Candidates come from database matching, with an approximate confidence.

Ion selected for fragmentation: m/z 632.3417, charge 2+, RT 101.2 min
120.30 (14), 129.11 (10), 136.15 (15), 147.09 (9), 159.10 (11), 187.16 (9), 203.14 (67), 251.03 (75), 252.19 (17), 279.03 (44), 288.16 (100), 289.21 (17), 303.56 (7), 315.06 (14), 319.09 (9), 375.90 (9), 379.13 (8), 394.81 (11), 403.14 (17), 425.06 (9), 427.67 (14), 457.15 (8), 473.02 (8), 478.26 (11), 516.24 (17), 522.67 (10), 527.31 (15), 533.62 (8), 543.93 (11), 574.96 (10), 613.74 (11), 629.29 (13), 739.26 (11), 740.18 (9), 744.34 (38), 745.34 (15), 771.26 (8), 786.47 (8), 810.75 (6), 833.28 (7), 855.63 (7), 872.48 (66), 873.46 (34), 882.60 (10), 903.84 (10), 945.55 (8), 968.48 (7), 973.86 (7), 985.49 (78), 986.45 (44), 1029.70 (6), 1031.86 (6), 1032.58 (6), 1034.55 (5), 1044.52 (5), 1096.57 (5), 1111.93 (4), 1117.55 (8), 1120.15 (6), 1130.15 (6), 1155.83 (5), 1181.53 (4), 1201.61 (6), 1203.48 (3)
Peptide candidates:
* FMLQDLIDLR 90%
* FMLQDIIDLR 5%
These differ only by I and L, which have the same mass.
Chemical formula: C57H94N14O16S
Mass error: -0.4 ppm
Intensity explained: 54%
Backbone bonds with an ion: 7 of 9
Precursor neutral mass: 1262.669 Da
Order taken from the database: F1-M2, L9-R10
Fragment ions (best match): y2 288.16 | y8 985.49 | a2 251.03 | y7 872.48 | b2 279.03 | y8 isotope 986.45 | y6 744.34 | y7 isotope 873.46 | y4 516.24 | y3 403.14 | y6 isotope 745.34 | y7-H2O++ 427.67 | y5++ 315.06 | y5 629.29 | y8-NH3 968.48

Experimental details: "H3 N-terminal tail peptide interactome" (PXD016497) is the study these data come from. The material is from Xenopus laevis. Peptides were produced with trypsin as the protease. Spectra were acquired by HCD fragmentation; the instrument was Orbitrap Fusion. Fragments were measured at unit resolution, so match them within 0.5 m/z.